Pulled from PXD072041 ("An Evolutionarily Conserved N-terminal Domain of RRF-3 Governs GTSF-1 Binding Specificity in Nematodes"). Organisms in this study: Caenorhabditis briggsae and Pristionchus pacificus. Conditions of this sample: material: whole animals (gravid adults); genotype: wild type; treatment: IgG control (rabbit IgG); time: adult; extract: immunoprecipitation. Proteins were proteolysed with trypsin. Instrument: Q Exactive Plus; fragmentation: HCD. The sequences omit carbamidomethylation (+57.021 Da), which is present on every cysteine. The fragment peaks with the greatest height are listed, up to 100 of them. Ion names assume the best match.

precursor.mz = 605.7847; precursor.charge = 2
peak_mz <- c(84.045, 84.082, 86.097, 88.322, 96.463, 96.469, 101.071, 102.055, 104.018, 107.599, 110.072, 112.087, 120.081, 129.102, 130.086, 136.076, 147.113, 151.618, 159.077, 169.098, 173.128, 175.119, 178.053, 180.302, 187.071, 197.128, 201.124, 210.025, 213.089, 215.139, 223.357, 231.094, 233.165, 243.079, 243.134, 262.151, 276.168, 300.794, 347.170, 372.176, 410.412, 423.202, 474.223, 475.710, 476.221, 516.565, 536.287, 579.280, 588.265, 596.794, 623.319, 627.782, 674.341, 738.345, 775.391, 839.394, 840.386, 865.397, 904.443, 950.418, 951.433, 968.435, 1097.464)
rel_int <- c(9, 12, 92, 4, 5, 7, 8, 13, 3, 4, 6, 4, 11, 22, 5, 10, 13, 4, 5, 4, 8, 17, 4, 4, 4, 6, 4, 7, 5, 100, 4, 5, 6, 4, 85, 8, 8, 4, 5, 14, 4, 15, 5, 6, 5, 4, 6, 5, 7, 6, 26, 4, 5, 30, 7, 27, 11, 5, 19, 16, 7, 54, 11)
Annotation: 175.119 y1 +R, 276.168 y2 +T, 423.202 y3 +M[Oxidation], 536.287 y4 +I, 623.319 y5 +S, 738.345 y6 +D, 839.394 y7 +T, 968.435 y8 +E, 243.134 b2 +LE, 372.176 b3 +E, 775.391 y7-CH4SO, 904.443 y8-CH4SO, 950.418 y8-H2O, 215.139 a2, 173.128 SI-CO internal, 201.124 SI internal, 84.045 imm. E-H2O, 86.097 imm. L/I, 102.055 imm. E, 112.087 imm. R-NH3
Best match: LEETDSIM[Oxidation]TR
How sure: confident
Mods: oxidation on M8; Formula: C48H83N13O21S; Mass error: +0.1 ppm; Taxon: Pristionchus pacificus